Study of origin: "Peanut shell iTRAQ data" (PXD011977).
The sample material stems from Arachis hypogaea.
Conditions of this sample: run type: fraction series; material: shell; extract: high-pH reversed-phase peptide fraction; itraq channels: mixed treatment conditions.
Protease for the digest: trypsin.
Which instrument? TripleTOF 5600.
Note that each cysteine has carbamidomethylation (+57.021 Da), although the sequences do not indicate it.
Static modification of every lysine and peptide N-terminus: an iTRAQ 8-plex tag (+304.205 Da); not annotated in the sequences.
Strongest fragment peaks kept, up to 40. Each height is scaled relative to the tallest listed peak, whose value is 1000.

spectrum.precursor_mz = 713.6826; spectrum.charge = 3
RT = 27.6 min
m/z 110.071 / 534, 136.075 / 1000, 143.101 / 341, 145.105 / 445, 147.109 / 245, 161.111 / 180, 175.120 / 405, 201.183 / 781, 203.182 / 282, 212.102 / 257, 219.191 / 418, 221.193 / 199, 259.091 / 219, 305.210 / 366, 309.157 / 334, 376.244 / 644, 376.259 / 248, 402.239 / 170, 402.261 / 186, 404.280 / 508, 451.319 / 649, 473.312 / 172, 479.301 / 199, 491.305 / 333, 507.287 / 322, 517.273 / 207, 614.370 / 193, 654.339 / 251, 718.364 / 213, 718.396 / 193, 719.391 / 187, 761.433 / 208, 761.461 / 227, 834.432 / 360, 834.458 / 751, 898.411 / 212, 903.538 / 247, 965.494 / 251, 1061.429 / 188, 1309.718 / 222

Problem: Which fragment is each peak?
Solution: 175.120 = y1; 402.239 = y3; 517.273 = y4; 654.339 = y5; 898.411 = y7; 404.280 = b1; 491.305 = b2; 834.458 = b5; 965.494 = b6; 473.312 = b2-H2O; 110.071 = immonium H; 136.075 = immonium Y

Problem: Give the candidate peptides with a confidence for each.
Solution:
1. VSVEDMLYDEHDINR [secure, 99%]

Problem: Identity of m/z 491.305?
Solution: That's b2 at m/z 491.305, in other words the first 2 residues (VS), charge 1+.

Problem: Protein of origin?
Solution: Cleavage and polyadenylation specificity factor subunit 3-I (Ahy_A07g034539, A0A445CC43), residues 137 to 151; it is shared, with other genes numbering 1.

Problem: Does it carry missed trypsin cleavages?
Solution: No, none.

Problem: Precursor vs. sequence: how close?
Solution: With a calculated m/z of 713.6825, the error comes to +0.1 ppm.